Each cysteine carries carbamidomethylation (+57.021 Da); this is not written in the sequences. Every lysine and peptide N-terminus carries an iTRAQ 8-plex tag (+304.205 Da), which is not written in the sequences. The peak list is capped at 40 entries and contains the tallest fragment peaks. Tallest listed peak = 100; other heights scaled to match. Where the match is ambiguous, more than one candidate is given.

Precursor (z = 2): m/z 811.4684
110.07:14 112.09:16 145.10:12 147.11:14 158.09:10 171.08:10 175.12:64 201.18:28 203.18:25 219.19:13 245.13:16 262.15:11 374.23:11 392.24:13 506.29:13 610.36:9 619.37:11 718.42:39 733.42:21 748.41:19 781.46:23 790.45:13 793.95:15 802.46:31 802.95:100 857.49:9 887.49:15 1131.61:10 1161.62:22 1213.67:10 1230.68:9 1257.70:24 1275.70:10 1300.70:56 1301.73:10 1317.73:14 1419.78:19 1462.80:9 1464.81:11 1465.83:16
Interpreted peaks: y1 = 175.12 | y2 = 262.15 | y6 = 718.42 | y11 = 1230.68 | b1 = 392.24 | b3 = 506.29 | b4 = 619.37 | b5 = 748.41 | y1-NH3 = 158.09 | y2-NH3 = 245.13 | y7-NH3 = 857.49 | y11-NH3 = 1213.67 | b6-NH3 = 887.49 | b8-NH3 = 1131.61 | p-H2O^2 = 802.46 | p-NH3^2 = 802.95 | imm(R-NH3) = 112.09
Rank 1: SGGIERPFVLSR (almost certain, 99%)
Modified residues: only the fixed ones; Theoretical neutral mass: 1620.9254 Da; Error: -2.0 ppm; Observed mass: 1620.922 Da

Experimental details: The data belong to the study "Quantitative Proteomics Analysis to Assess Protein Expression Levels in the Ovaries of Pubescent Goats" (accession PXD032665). Sample from Capra hircus. Recorded for this sample: strain: Anhui white goat; material: ovary; itraq mix: prepubertal and pubertal ovaries. For digestion, trypsin was used. The mass spectrometer used for acquisition was Q Exactive HF.